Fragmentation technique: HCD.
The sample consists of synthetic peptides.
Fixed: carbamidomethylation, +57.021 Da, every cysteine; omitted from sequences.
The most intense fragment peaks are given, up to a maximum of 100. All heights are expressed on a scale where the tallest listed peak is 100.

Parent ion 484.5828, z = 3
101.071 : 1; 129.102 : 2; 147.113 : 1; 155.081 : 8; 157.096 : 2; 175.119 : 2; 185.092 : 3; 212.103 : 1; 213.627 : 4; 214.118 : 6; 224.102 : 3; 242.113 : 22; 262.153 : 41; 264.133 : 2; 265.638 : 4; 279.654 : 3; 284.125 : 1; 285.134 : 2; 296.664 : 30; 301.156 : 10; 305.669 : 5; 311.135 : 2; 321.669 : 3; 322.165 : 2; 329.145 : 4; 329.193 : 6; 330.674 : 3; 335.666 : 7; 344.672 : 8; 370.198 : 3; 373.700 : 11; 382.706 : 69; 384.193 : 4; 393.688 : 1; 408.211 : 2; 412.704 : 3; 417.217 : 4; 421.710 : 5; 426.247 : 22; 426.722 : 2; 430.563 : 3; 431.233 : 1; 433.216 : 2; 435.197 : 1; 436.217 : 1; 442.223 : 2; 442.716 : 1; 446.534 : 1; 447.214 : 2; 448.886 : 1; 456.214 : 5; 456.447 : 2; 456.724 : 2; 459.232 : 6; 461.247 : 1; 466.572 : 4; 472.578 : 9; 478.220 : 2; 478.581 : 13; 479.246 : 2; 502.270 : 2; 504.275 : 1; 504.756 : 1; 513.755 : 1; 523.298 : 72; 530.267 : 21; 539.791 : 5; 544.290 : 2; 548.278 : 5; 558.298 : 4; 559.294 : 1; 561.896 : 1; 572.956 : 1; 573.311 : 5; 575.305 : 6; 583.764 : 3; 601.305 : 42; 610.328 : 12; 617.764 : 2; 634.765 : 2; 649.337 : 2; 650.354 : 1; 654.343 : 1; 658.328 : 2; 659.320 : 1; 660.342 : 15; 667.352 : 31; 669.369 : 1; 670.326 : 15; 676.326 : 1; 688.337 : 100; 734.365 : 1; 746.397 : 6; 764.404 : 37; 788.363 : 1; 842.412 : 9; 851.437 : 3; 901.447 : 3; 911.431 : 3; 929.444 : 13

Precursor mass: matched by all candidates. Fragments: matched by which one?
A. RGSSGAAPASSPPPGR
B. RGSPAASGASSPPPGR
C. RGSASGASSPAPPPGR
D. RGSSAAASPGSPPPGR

D fits best. Count the b and y ions that match: 13 for A, 13 for B, 9 for C and 23 for D.

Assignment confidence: 99%
Explained peaks: {"175.119": "y(1)", "329.193": "y(3)", "426.247": "y(4)", "213.627": "y(4)(2+)", "523.298": "y(5)", "262.153": "y(5)(2+)", "610.328": "y(6)", "305.669": "y(6)(2+)", "667.352": "y(7)", "764.404": "y(8)", "382.706": "y(8)(2+)", "851.437": "y(9)", "459.232": "b(5)", "530.267": "b(6)", "265.638": "b(6)(2+)", "601.305": "b(7)", "301.156": "b(7)(2+)", "688.337": "b(8)", "344.672": "b(8)(2+)", "842.412": "b(10)", "421.710": "b(10)(2+)", "929.444": "b(11)", "513.755": "b(12)(2+)", "296.664": "y(6)-H2O(2+)", "649.337": "y(7)-H2O", "746.397": "y(8)-H2O", "373.700": "y(8)-H2O(2+)", "417.217": "y(9)-H2O(2+)", "670.326": "b(8)-H2O", "335.666": "b(8)-H2O(2+)", "384.193": "b(9)-H2O(2+)", "412.704": "b(10)-H2O(2+)", "911.431": "b(11)-H2O", "431.233": "a(5)", "502.270": "a(6)", "573.311": "a(7)", "660.342": "a(8)", "901.447": "a(11)", "478.581": "parent-H2O(3+)", "155.081": "internal PG", "157.096": "internal SP-CO", "185.092": "internal SP", "214.118": "internal AAA", "224.102": "internal SPG-H2O", "242.113": "internal SPG", "329.145": "internal SPGS", "436.217": "internal PGSPP"}